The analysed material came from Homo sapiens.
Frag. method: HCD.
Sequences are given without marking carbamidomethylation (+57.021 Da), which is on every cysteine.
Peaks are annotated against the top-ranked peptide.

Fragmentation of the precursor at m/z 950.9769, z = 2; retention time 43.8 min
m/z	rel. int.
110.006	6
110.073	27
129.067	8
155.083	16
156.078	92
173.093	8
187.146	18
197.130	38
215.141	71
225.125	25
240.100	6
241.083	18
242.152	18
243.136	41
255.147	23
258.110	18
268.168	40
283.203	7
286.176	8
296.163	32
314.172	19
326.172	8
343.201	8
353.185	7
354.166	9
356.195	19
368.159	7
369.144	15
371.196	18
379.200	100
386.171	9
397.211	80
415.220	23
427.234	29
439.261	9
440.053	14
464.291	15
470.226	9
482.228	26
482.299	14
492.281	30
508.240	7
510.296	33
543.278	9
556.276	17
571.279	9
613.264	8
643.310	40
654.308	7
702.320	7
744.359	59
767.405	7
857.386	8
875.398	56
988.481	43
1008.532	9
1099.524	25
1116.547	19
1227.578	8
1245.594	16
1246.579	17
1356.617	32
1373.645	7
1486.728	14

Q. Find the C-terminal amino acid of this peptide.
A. H, that is, histidine.

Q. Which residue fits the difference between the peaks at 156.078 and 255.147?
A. A gap of 99.069 fits valine (V), residue mass 99.068.

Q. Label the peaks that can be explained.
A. 156.078: y1, 255.147: y2, 356.195: y3, 427.234: y4, 556.276: y5, 643.310: y6, 744.359: y7, 875.398: y8, 988.481: y9, 1116.547: y10, 1245.594: y11, 1373.645: y12, 1486.728: y13, 243.136: b2, 314.172: b3, 415.220: b4, 857.386: y8-H2O, 1099.524: y10-NH3, 1227.578: y11-H2O, 1356.617: y12-NH3, 225.125: b2-H2O, 296.163: b3-H2O, 397.211: b4-H2O, 510.296: b5-H2O, 767.405: b7-H2O, 1008.532: b9-H2O, 215.141: a2, 286.176: a3, 155.083: internal-AT-H2O, 173.093: internal-AT, 240.100: internal-QE-H2O, 242.152: internal-LQ, 258.110: internal-QE, 343.201: internal-TLQ, 353.185: internal-LQE-H2O, 368.159: internal-QEQ-H2O, 371.196: internal-LQE, 386.171: internal-QEQ, 110.073: Imm-H

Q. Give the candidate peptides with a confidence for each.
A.
  EIATLQEQLMTSEATVH (prob. 0.99)

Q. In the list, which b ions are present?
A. b2, b3 and b4.